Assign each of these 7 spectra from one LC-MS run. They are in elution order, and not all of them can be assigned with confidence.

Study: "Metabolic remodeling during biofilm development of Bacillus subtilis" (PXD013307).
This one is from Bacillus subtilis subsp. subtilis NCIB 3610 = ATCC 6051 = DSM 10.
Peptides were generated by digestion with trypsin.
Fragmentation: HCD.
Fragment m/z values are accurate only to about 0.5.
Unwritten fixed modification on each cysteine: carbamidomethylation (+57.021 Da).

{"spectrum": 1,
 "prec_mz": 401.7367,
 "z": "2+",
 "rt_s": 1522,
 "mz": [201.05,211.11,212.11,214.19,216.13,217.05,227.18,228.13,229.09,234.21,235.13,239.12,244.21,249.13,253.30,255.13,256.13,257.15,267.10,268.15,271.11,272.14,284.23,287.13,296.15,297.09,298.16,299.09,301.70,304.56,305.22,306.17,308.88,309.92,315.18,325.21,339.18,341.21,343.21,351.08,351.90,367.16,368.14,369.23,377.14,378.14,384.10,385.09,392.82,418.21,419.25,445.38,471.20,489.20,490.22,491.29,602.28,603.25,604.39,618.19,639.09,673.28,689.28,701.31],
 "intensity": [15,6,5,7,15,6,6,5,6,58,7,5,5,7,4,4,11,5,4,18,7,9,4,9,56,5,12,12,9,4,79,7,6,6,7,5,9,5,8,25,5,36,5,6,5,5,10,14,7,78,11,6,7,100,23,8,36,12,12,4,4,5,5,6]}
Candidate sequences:
1) EALALASK (good, 95%)
Precursor error: -1.0 ppm
Cleavages seen: 6 of 7
Precursor neutral mass: 801.459 Da
Fragment assignments:
201.05 b2
216.13 y2-H2O
234.21 y2
287.13 y3-H2O
296.15 b3-H2O
301.70 y6^2
305.22 y3
367.16 b4-H2O
368.14 b4-H2O isotope
385.09 b4
418.21 y4
419.25 y4 isotope
471.20 y5-H2O
489.20 y5
490.22 y5 isotope
602.28 y6
603.25 y6 isotope
673.28 y7

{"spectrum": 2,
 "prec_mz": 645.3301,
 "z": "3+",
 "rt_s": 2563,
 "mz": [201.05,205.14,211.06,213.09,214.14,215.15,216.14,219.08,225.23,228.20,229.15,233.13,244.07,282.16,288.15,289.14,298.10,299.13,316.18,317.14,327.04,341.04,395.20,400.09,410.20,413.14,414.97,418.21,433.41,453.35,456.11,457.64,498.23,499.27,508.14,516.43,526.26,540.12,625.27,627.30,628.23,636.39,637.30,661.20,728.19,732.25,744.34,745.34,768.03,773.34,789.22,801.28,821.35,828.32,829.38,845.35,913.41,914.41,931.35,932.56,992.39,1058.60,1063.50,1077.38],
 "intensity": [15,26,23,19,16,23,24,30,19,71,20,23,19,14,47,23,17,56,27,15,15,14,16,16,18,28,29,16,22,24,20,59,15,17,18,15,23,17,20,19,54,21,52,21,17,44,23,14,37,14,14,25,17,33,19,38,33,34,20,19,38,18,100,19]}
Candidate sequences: no peptide assigned
Precursor neutral mass: 1932.968 Da

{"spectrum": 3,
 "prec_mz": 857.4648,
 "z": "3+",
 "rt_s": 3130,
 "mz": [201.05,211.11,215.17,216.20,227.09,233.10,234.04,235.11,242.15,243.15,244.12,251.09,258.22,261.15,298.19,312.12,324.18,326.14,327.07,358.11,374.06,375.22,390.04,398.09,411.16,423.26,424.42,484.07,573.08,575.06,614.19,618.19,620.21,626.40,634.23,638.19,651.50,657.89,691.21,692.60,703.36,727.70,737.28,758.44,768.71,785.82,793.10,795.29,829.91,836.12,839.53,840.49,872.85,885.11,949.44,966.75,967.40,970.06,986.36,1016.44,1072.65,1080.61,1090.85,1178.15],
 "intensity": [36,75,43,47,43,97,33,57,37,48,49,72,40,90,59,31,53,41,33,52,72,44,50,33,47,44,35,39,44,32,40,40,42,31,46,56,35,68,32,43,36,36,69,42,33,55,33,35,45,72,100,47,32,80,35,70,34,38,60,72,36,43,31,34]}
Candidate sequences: no peptide assigned
Precursor neutral mass: 2569.373 Da

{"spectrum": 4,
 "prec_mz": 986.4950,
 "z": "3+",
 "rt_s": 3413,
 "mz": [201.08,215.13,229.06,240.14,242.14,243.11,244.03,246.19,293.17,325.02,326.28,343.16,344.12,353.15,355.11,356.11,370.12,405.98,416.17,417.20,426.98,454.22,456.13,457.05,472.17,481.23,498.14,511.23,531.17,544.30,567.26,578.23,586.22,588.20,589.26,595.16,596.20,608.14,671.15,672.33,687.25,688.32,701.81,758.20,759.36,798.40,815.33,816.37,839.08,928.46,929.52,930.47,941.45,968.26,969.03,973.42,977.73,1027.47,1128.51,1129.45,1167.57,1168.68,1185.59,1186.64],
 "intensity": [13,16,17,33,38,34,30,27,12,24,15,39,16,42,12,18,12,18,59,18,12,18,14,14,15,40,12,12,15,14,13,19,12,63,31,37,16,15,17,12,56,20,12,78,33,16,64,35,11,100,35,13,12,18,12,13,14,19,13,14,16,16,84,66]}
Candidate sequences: unassigned
Precursor neutral mass: 2956.463 Da

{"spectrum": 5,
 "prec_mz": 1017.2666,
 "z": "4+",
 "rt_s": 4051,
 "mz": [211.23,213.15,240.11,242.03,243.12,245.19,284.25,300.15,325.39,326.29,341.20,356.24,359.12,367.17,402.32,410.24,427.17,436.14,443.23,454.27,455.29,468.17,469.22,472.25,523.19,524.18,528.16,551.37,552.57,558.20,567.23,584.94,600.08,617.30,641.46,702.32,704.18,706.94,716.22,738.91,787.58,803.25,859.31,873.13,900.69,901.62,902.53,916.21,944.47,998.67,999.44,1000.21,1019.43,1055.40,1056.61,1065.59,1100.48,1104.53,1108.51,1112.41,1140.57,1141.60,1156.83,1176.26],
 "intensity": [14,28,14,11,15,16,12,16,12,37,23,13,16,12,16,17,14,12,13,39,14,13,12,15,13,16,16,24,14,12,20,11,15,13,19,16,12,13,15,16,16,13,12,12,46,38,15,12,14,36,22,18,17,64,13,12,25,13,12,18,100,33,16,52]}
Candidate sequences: not identified
Precursor neutral mass: 4065.037 Da

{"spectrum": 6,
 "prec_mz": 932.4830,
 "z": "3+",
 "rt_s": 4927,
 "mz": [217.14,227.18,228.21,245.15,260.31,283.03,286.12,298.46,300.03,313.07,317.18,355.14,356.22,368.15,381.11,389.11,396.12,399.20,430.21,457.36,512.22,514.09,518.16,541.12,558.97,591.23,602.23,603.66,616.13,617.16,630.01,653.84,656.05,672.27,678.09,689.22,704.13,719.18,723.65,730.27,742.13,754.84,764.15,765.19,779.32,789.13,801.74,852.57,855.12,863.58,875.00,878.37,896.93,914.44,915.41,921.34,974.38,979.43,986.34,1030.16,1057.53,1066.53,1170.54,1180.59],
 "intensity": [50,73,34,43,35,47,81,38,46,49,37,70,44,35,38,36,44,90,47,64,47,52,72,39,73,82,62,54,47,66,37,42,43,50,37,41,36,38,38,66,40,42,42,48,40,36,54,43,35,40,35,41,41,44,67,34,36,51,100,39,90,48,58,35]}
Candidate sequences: unassigned
Precursor neutral mass: 2794.427 Da

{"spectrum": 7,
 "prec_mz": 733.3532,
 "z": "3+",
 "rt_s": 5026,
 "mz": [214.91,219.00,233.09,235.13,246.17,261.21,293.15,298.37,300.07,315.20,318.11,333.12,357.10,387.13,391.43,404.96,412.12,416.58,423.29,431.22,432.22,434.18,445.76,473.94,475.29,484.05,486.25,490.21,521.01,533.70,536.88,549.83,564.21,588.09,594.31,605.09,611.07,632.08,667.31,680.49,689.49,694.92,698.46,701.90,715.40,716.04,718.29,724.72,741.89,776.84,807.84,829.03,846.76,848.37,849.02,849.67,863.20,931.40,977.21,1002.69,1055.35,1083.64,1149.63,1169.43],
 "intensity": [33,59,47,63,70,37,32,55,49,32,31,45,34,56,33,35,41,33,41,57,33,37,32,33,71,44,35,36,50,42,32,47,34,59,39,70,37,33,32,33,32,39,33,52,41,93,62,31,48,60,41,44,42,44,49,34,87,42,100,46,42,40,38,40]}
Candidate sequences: unassigned
Precursor neutral mass: 2197.038 Da